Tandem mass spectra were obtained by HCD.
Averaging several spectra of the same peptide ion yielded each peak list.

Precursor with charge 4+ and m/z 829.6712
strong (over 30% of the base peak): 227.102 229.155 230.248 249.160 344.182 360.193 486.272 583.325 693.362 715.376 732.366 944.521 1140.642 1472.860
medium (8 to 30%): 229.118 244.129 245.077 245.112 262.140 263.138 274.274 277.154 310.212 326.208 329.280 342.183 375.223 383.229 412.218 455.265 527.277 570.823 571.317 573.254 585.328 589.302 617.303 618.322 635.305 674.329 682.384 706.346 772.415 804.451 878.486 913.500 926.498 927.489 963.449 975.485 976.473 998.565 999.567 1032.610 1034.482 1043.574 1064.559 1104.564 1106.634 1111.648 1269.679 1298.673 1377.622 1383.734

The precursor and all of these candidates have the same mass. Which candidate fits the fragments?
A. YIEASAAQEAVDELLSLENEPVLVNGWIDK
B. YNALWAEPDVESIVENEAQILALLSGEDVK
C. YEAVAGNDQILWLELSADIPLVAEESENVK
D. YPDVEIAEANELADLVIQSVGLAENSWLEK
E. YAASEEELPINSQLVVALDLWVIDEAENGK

Option A.

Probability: 99%
Explained peaks:
244.13  y2-H2O+
245.11  y2-NH3+
249.16  a2+
262.14  y2+
277.15  b2+
310.21  internal PVL
375.22  y3+
570.82  y10++
571.32  y10++ M+1
617.30  b6-H2O+
618.32  y5+
635.31  b6+
706.35  b7+
732.37  y6+
913.50  y16++
926.50  y8-H2O+
927.49  y8-NH3+
944.52  y8+
963.45  b9+
1034.48  b10+
1043.57  y9+
1140.64  y10+
1269.68  y11+
1377.62  b13+
1383.73  y12+